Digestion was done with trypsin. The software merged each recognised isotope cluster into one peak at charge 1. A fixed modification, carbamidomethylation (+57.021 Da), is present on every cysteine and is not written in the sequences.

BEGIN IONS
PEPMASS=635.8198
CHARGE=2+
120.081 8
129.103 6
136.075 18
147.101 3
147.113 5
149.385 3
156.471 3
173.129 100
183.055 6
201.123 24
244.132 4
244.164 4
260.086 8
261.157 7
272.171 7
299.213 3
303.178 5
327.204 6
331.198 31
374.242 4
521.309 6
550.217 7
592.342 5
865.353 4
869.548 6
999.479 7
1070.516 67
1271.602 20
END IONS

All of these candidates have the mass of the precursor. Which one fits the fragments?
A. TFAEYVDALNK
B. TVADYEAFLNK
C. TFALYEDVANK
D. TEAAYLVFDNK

Answer: B, TVADYEAFLNK. Series b and y, matched ions: 3 for A, 8 for B, 2 for C and 2 for D.

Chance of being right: 0.99
Peak assignments: y1 at 147.113, y2 at 261.157, y3 at 374.242, y4 at 521.309, y5 at 592.342, y8 at 999.479, y9 at 1070.516, b2 at 201.123, y1-H2O at 129.103, y2-NH3 at 244.132, a2 at 173.129, a3 at 244.164, immonium F at 120.081, immonium Y at 136.075